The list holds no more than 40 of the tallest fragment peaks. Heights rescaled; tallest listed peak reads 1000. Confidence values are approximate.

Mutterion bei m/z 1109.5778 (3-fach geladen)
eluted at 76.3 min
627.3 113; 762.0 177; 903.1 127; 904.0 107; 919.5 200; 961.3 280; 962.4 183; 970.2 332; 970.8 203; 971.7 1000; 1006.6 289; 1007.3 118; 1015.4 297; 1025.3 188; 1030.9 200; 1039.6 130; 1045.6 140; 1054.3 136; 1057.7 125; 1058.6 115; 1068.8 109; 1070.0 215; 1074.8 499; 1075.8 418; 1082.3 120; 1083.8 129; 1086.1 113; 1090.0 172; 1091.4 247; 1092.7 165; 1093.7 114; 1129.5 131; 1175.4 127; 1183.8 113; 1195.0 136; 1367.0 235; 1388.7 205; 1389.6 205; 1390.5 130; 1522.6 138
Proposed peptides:
* [Carbamidomethyl]-RPIHLSFDVDGLDPAFTPATGTPVLGGLSYR - unlikely, 25%
* RPIH[Carbamidomethyl]LSFDVDGLDPAFTPATGTPVLGGLSYR - unlikely, 5%
* something unlisted - likely, 70%
Measured neutral mass: 3325.712 Da
Explained peaks, taking the likeliest candidate:
b13++: 762.0
y18++: 903.1
b16++: 919.5
y9: 961.3
y9 M+1: 962.4
b17++: 970.2
b19++: 1054.3
b22++: 1183.8
b26++: 1367.0
y14: 1388.7
y14 M+1: 1389.6
b13: 1522.6

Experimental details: Experimental condition: material: liver. Digested with trypsin. MS/MS fragmentation: CID. Fragment tolerance: 0.5 m/z.